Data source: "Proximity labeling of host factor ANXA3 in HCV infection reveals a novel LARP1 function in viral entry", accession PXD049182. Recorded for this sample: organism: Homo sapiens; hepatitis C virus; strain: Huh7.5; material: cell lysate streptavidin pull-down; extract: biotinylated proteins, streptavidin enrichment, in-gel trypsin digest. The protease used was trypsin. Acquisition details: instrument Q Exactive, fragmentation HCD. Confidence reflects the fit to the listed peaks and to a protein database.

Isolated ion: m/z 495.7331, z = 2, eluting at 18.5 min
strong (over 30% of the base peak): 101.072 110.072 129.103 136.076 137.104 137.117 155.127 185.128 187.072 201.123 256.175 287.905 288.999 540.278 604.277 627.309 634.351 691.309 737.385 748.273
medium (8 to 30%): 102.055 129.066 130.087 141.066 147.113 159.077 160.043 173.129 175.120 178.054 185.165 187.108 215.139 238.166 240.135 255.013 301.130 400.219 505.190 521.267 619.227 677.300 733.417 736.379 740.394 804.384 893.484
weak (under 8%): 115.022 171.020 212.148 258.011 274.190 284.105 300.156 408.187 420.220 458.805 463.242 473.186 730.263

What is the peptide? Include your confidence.
- ADLSGM[Oxidation]SGAR[Label:13C(6)15N(4)] | almost certain

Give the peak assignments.
159.077 → a2
185.128 → y1
187.072 → b2
300.156 → b3
400.219 → y4
540.278 → y6-CH4SO
604.277 → y6
627.309 → y7-CH4SO
691.309 → y7
740.394 → y8-CH4SO

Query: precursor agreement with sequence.
Theoretical m/z = 495.7311, thus error = +4.1 ppm.

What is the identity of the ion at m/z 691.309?
Ion y7 is the peak at m/z 691.309: the last 7 residues (SGMSGAR), charge 1+.

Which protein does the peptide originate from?
Leukocyte elastase inhibitor (SERPINB1, P30740, Homo sapiens), residues 302 to 311.